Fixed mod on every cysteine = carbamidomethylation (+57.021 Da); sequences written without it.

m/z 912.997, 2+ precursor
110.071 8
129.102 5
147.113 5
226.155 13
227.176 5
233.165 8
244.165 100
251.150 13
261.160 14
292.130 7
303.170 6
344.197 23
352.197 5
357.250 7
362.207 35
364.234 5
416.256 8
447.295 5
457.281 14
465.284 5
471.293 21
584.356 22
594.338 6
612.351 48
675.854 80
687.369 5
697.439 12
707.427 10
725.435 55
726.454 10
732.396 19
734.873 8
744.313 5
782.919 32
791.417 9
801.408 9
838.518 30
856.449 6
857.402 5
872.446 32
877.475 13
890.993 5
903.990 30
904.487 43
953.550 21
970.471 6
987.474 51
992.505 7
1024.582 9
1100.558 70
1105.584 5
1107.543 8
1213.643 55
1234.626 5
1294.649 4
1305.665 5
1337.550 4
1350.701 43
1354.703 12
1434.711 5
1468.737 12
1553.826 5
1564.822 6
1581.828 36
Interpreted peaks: H immonium (110.071) | y1-H2O (129.102) | y1 (147.113) | y2-H2O (226.155) | int LI (227.176) | a2 (233.165) | y2 (244.165) | int IH (251.150) | b2 (261.160) | b3-H2O (344.197) | int TIH (352.197) | y3 (357.250) | b3 (362.207) | int IHL (364.234) | b4-H2O (457.281) | int TIHL (465.284) | y4 (471.293) | a5 (584.356) | b5-H2O (594.338) | b5 (612.351) | y12(2+) (675.854) | y6 (687.369) | a6 (697.439) | b6-H2O (707.427) | b6 (725.435) | y13(2+) (732.396) | b13(2+) (734.873) | y14(2+) (782.919) | b14(2+) (791.417) | y7 (801.408) | b7 (838.518) | y15(2+) (856.449) | y8 (872.446) | precursor-H2O(2+) (903.990) | precursor-NH3(2+) (904.487) | b8 (953.550) | y9 (987.474) | b9 (1024.582) | y10 (1100.558) | y11 (1213.643) | y12 (1350.701) | b12 (1354.703) | b13 (1468.737) | a14 (1553.826) | y14 (1564.822) | b14 (1581.828)
Proposed sequence: LFTIHLIDANTDNLPK
Confidence in the match: 99%
Could also be: none
Mods: none; Molecular formula: C83H133N21O25; Monoisotopic mass: 1823.9781 Da; Explained intensity: 90%; Bond coverage: 14 of 15; Precursor neutral mass: 1823.979 Da; Stretches of unproven order: T11-D12

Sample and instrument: Experimental condition: run type: standard. Fragmentation was carried out by HCD. Origin: chemical peptide synthesis.